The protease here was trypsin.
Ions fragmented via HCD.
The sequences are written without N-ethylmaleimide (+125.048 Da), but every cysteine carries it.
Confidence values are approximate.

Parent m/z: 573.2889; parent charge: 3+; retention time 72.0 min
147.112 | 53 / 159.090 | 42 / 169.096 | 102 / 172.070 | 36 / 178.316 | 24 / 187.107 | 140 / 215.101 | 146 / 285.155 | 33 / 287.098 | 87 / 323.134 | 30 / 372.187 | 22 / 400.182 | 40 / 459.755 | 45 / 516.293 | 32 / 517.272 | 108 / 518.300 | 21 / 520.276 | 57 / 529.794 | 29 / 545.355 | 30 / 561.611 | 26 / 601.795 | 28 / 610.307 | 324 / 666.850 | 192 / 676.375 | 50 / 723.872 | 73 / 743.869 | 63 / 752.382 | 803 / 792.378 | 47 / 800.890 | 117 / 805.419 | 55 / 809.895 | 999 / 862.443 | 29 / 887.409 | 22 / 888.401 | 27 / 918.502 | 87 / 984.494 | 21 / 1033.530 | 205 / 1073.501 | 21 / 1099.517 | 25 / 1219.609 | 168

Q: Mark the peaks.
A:
m/z 147.112: y_1 +K
m/z 520.276: y_4 +PFE
m/z 676.375: y_5 +R
m/z 805.419: y_6 +E
m/z 918.502: y_7 +L
m/z 459.755: y_7^2
m/z 1033.530: y_8 +D
m/z 517.272: y_8^2
m/z 1219.609: y_9 +W
m/z 610.307: y_9^2
m/z 666.850: y_10^2 +L
m/z 723.872: y_11^2 +N
m/z 752.382: y_12^2 +G
m/z 809.895: y_13^2 +D
m/z 215.101: b_2 +VD
m/z 601.795: y_9-NH3^2
m/z 743.869: y_12-NH3^2
m/z 800.890: y_13-H2O^2
m/z 187.107: a_2
m/z 172.070: internal GN
m/z 285.155: internal GNL
m/z 287.098: internal DGN
m/z 400.182: internal DGNL
m/z 159.090: imm W

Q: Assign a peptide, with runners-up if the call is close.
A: VDGNLWDLERPFEK
Estimated confidence: 99%

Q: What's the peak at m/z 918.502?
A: Ion: y_7. m/z: 918.502. Corresponds to the last 7 residues (LERPFEK), charge 1+.